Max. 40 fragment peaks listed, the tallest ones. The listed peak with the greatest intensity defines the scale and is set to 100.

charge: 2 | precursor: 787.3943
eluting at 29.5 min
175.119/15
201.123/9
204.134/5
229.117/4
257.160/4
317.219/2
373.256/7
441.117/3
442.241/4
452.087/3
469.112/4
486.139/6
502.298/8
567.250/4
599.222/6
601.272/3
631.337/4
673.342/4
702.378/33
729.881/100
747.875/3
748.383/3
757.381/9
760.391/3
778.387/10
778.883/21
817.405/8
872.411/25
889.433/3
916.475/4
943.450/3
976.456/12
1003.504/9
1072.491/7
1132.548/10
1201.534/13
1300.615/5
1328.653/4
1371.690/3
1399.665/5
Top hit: DLGRESVDAEEVVR (99%)
Elemental formula: C64H108N20O26
Monoisotopic mass: 1572.7744 Da
Residues the ladder does not order: G3-R4
Peak annotations: {"175.119": "y1", "201.123": "a2", "229.117": "b2", "257.160": "y2-NH3", "373.256": "y3", "442.241": "b4", "502.298": "y4", "601.272": "b11 2+", "631.337": "y5", "673.342": "y12 2+", "702.378": "y6", "729.881": "y13 2+", "757.381": "b7", "778.387": "p-H2O 2+", "778.883": "p-NH3 2+", "817.405": "y7", "872.411": "b8", "916.475": "y8", "943.450": "b9", "1003.504": "y9", "1072.491": "b10", "1132.548": "y10", "1201.534": "b11", "1328.653": "y12-NH3", "1399.665": "b13"}

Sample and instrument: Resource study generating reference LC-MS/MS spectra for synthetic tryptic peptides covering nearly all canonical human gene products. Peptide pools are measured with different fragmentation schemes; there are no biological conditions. Fragmentation = HCD. Sample: chemically synthesised peptides.